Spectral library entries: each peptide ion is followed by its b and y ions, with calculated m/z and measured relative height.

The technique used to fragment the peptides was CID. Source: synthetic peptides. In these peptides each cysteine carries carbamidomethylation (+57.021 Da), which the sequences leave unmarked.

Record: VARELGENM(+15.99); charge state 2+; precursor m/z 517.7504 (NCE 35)
(166.053 240) = y1
(280.096 539) = y2
(313.685 40) = b6++
(327.214 280) = b3
(378.206 40) = b7++
(409.139 80) = y3
(435.227 200) = b8++
(456.257 719) = b4
(466.160 679) = y4
(569.341 999) = b5
(579.244 519) = y5
(626.362 280) = b6
(708.287 200) = y6
(755.405 919) = b7
(869.448 500) = b8

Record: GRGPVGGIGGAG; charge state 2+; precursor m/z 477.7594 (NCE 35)
(147.076 50) = y2
(204.098 50) = y3
(214.130 30) = b2
(261.119 170) = y4
(262.651 20) = b6++
(271.151 10) = b3
(347.703 10) = b8++
(368.204 10) = b4
(374.203 60) = y5
(376.214 30) = b9++
(404.725 190) = b10++
(431.225 350) = y6
(440.243 999) = b11++
(467.272 300) = b5
(488.246 140) = y7
(524.294 80) = b6
(581.315 70) = b7
(684.367 20) = y9
(694.399 470) = b8
(741.389 60) = y10
(751.421 180) = b9
(808.442 150) = b10

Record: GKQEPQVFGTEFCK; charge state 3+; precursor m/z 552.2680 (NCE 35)
(186.124 40) = b2
(270.642 20) = b5++
(292.131 20) = y4++
(307.143 40) = y2
(314.182 30) = b3
(334.672 120) = b6++
(342.655 50) = y5++
(371.165 60) = y6++
(384.206 859) = b7++
(443.225 240) = b4
(444.700 519) = y7++
(454.212 160) = y3
(457.740 999) = b8++
(486.251 200) = b9++
(494.234 130) = y8++
(536.775 160) = b10++
(540.278 310) = b5
(583.254 130) = y4
(601.296 140) = b11++
(606.790 360) = y10++
(668.336 160) = b6
(671.311 100) = y11++
(674.830 40) = b12++
(684.302 150) = y5
(735.340 60) = y12++
(741.324 749) = y6
(754.846 190) = b13++
(767.405 390) = b7
(888.392 420) = y7
(914.473 50) = b8
(971.495 40) = b9
(987.460 60) = y8

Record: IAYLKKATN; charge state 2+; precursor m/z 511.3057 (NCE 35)
(185.128 130) = b2
(217.124 20) = y4++
(234.108 40) = y2
(337.713 20) = y6++
(348.192 190) = b3
(419.245 999) = y7++
(433.241 180) = y4
(445.279 130) = b8++
(454.764 569) = y8++
(461.276 70) = b4
(561.336 280) = y5
(674.420 230) = y6
(717.466 30) = b6
(788.503 40) = b7
(837.483 270) = y7
(889.551 50) = b8
(908.520 40) = y8

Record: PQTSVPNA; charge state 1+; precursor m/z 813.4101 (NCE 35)
(301.151 112) = y3
(327.166 367) = b3
(400.219 20) = y4
(414.198 82) = b4
(487.251 10) = y5
(513.267 999) = b5
(588.299 20) = y6
(610.320 20) = b6
(716.357 31) = y7
(724.362 92) = b7

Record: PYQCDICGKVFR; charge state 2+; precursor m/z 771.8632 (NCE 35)
(261.123 136) = b2
(322.187 222) = y2
(383.705 37) = y6++
(389.182 284) = b3
(421.256 358) = y3
(440.247 49) = y7++
(497.761 25) = y8++
(549.213 234) = b4
(577.776 136) = y9++
(606.372 481) = y5
(611.273 25) = b10++
(641.805 654) = y10++
(664.240 493) = b5
(684.807 49) = b11++
(723.337 950) = y11++
(766.403 444) = y6
(777.324 62) = b6
(879.487 888) = y7
(937.354 123) = b7
(994.376 530) = b8
(1122.471 222) = b9
(1154.545 999) = y9
(1221.539 185) = b10
(1282.603 382) = y10
(1368.608 148) = b11
(1445.666 49) = y11

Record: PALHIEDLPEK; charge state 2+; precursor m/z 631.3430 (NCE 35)
(276.155 20) = y2
(282.181 60) = b3
(373.208 300) = y3
(419.240 170) = b4
(486.292 999) = y4
(490.756 230) = y8++
(532.324 220) = b5
(547.298 320) = y9++
(558.290 10) = b10++
(582.817 120) = y10++
(601.319 120) = y5
(661.367 80) = b6
(730.362 320) = y6
(776.394 959) = b7
(843.446 440) = y7
(889.478 360) = b8
(980.505 340) = y8
(986.531 20) = b9
(1093.589 90) = y9
(1115.573 120) = b10
(1164.626 10) = y10

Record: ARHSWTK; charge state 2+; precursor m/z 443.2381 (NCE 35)
(147.113 120) = y1
(226.622 10) = b4++
(228.146 60) = b2
(248.160 110) = y2
(319.662 50) = b5++
(329.669 20) = y5++
(365.204 80) = b3
(370.185 120) = b6++
(407.720 20) = y6++
(434.240 999) = y3
(452.236 40) = b4
(521.272 60) = y4
(638.316 290) = b5
(658.331 120) = y5
(739.363 370) = b6

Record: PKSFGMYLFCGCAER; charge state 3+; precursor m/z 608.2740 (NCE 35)
(175.119 30) = y1
(226.155 40) = b2
(259.142 20) = b5++
(268.118 10) = y4++
(296.629 30) = y5++
(304.162 60) = y2
(313.187 20) = b3
(324.662 10) = b6++
(375.199 120) = y3
(376.644 350) = y6++
(406.194 30) = b7++
(450.179 410) = y7++
(460.255 30) = b4
(462.736 120) = b8++
(506.721 120) = y8++
(517.277 60) = b5
(535.229 180) = y4
(536.270 200) = b9++
(588.252 180) = y9++
(592.251 869) = y5
(616.286 30) = b10++
(644.796 30) = b11++
(648.317 160) = b6
(653.773 30) = y10++
(682.283 40) = y11++
(724.812 70) = b12++
(752.281 999) = y6
(755.817 50) = y12++
(760.330 80) = b13++
(799.333 50) = y13++
(811.381 320) = b7
(824.852 100) = b14++
(863.381 70) = y14++
(899.350 689) = y7
(924.465 330) = b8
(1012.434 90) = y8
(1071.533 150) = b9
(1175.497 20) = y9
(1231.564 20) = b10

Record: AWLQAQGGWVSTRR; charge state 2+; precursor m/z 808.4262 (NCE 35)
(258.124 833) = b2
(331.220 48) = y2
(371.208 309) = b3
(431.238 24) = y7++
(432.268 71) = y3
(459.749 357) = y8++
(499.266 166) = b4
(519.300 143) = y4
(523.778 166) = y9++
(559.297 309) = y10++
(570.303 380) = b5
(618.368 95) = y5
(623.326 428) = y11++
(679.868 999) = y12++
(698.362 166) = b6
(721.370 119) = b13++
(755.383 238) = b7
(772.908 333) = y13++
(812.405 48) = b8
(861.469 143) = y7
(918.490 309) = y8
(998.484 143) = b9
(1046.549 190) = y9
(1097.553 190) = b10
(1117.586 214) = y10
(1184.585 119) = b11
(1245.645 95) = y11
(1358.729 48) = y12
(1441.734 928) = b13

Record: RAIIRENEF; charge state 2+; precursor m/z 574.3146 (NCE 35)
(166.086 38) = y1
(295.129 38) = y2
(305.711 77) = b5++
(341.230 38) = b3
(370.232 115) = b6++
(409.172 77) = y3
(427.254 192) = b7++
(454.314 269) = b4
(460.745 269) = y7++
(491.775 999) = b8++
(538.214 115) = y4
(694.315 38) = y5
(807.400 38) = y6
(853.500 230) = b7
(920.484 77) = y7
(991.521 154) = y8

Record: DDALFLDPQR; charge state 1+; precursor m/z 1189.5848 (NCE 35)
(400.230 609) = y3
(775.410 10) = y6
(888.494 20) = y7
(959.531 999) = y8
(1074.558 509) = y9

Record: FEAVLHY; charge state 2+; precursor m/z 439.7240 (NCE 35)
(182.081 70) = y1
(277.118 509) = b2
(319.140 40) = y2
(348.155 100) = b3
(349.187 50) = b6++
(432.224 90) = y3
(447.224 20) = b4
(531.293 120) = y4
(602.330 999) = y5
(697.367 40) = b6
(731.372 60) = y6